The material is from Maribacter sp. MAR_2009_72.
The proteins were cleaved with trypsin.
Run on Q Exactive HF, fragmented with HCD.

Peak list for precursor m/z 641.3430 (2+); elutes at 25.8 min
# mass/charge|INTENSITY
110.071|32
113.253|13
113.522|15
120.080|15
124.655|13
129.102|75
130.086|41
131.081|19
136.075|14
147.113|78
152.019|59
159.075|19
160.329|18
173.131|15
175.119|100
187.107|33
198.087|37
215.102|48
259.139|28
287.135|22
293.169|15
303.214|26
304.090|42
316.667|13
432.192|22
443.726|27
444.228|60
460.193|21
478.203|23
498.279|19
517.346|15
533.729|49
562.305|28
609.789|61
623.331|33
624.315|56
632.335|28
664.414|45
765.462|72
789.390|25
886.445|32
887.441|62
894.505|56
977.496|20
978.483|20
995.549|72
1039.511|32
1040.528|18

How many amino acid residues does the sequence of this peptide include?
The peptide has 12 residues.

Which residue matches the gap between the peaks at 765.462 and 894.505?
The observed gap, 129.043, agrees with the residue mass of glutamate (E), 129.043.

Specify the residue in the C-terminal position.
Lysine (K)

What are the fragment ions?
147.113 y1 | 303.214 y2 | 517.346 y4 | 664.414 y5 | 765.462 y6 | 894.505 y7 | 995.549 y8 | 498.279 y8++ | 562.305 y10++ | 159.075 b2 | 287.135 b4 | 129.102 y1-H2O | 130.086 y1-NH3 | 198.087 b3-H2O | 131.081 a2 | 259.139 a4 | 632.335 precursor-H2O++ | 120.080 imm. F

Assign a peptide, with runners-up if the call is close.
GTGATETFTIRK 0.99